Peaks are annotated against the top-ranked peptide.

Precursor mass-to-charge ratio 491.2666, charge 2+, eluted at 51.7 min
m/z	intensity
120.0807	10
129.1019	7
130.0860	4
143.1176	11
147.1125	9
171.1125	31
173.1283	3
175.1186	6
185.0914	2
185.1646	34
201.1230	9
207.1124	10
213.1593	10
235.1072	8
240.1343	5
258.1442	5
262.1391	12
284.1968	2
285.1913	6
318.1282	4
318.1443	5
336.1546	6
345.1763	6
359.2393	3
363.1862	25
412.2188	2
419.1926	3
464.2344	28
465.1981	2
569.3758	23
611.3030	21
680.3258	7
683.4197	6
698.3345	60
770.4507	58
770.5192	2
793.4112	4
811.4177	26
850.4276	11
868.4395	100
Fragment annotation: 868.4395 = y8+, 698.3345 = y6+, 171.1125 = b2+, 464.2344 = y4+, 811.4177 = y7+, 363.1862 = y3+, 611.3030 = y5+, 262.1391 = y2+, 143.1176 = a2+, 850.4276 = y8-H2O+, 120.0807 = immonium F, 207.1124 = SF-CO internal, 147.1125 = y1+, 201.1230 = LS internal, 235.1072 = SF internal, 129.1019 = y1-H2O+, 680.3258 = y6-H2O+, 345.1763 = y3-H2O+, 336.1546 = SFT internal, 258.1442 = GLS internal, 318.1443 = SFT-H2O internal, 240.1343 = GLS-H2O internal, 793.4112 = y7-H2O+, 130.0860 = y1-NH3+, 318.1282 = TTD internal, 173.1283 = LS-CO internal, 284.1968 = b3+, 465.1981 = FTTD internal
Proposed peptide: IGLSFTTDK, 0.99
PTMs: none
Error: +0.8 ppm
Intensity explained: 73%
Backbone bonds with an ion: 8 of 8
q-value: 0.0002
Precursor neutral mass: 980.519 Da

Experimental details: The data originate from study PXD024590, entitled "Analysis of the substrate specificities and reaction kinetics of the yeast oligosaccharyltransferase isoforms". The sample under study is from Saccharomyces cerevisiae. The study compares the two isoforms of the yeast oligosaccharyltransferase complex, containing either Ost3p or Ost6p, purified from engineered strains that express only one isoform. Mass spectrometry of the purified complexes measured glycosylation site occupancy (after EndoH treatment) and site-specific glycan profiles on the complex glycoproteins Stt3p, Wbp1p and Ost1p. Kinetic assays with synthetic peptides and lipid-linked oligosaccharides were done separately by UPLC. enzyme=trypsin. The measurements used Q Exactive as the mass spectrometer and HCD for fragmentation.